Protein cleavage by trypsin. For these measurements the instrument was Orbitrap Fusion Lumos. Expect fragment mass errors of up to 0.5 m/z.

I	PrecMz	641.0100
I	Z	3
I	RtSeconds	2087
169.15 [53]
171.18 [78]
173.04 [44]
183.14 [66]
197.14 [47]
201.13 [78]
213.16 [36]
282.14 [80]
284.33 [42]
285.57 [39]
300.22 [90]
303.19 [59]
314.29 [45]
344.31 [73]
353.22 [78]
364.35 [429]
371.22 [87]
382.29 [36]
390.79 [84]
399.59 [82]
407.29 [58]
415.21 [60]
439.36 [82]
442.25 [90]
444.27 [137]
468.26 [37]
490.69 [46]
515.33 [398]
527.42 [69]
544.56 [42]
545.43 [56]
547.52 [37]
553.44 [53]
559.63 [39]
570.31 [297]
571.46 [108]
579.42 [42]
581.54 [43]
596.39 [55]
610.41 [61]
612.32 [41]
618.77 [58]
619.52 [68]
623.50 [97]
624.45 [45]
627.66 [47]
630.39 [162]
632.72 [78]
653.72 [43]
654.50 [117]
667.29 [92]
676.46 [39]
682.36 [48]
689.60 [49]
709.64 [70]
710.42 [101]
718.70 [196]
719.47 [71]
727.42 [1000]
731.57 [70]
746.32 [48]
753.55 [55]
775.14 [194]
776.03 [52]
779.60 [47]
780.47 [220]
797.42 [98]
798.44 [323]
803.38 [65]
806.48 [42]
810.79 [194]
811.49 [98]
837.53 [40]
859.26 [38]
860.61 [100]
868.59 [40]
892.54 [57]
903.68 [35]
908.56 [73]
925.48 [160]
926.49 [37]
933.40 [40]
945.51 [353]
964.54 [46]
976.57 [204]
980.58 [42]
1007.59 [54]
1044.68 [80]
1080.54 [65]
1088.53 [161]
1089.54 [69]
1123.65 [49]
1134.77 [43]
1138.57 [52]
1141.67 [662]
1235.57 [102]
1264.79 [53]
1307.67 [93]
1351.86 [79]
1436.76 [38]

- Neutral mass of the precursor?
  That works out to 1920.008 Da: (m/z − 1.00728) × 3.

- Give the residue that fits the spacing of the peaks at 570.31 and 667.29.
  That is a gap of 96.98, so it matches proline (P) (residue mass 97.05).

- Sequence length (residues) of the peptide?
  A total of 19 residues.

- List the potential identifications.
  AVEAAQPLPVFAPDAPATR
Conf.: 99%

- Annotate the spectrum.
  727.42 y7
1141.67 y11
364.35 y7++
515.33 y5
945.51 y9
798.44 y8
570.31 b6
780.47 b8
976.57 b10
630.39 y6
925.48 y18++
444.27 y4
710.42 y7-NH3
811.49 y16++
667.29 b7
442.25 b5
300.22 b3
371.22 b4
390.79 b8++ or y8-H2O++
439.36 b9++
282.14 b3-H2O
1044.68 y10
1351.86 y13
171.18 b2
353.22 b4-H2O
1123.65 b11
612.32 y6-H2O
676.46 y13++

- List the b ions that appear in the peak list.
  b2, b3, b4, b5, b6, b7, b8, b9, b10 and b11.